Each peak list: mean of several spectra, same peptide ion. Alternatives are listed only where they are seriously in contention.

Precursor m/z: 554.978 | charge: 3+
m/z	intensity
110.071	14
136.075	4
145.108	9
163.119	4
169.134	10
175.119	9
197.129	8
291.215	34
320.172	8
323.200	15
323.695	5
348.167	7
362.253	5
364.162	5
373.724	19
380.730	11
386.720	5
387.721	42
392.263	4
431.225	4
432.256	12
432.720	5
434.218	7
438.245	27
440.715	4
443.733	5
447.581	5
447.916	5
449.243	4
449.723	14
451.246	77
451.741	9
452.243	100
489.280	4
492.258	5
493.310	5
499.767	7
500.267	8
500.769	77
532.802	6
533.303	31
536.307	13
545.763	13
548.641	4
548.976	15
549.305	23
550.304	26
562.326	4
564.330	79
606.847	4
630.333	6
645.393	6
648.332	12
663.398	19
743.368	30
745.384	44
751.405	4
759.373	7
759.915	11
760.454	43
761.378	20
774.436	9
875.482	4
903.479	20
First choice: (+144.10)-NK(+144.10)NEEPVIC(+57.02)K(+144.10) (confidence 99%)
Elemental formula: C63[13C]9H123N18[15N]3O21S
Intensity explained: 61%
Backbone bonds with an ion: 7 of 9
Source protein: Surface protein P113 (P113, Q8ILP3)
Protein positions: 140-149
Organism: Plasmodium falciparum
Order taken from the database: N1-N3
Assignments: y1+ (291.215), y2+ (451.246), y3+ (564.330), y4+ (663.398), y5+ (760.454), y5++ (380.730), b3+ (645.393), b3++ (323.200), b4+ (774.436), b4++ (387.721), b5+ (903.479), b5++ (452.243), b6++ (500.769), b7++ (550.304), b8++ (606.847), y2-NH3+ (434.218), b5-NH3++ (443.733), b6-NH3++ (492.258), a5+ (875.482), precursor-H2O+++ (548.976), precursor-NH3+++ (549.305), internal-PV-CO (169.134), internal-PV (197.129), intact tag (145.108)

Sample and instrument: The sample under study is from Plasmodium falciparum. Fragmentation mode: HCD.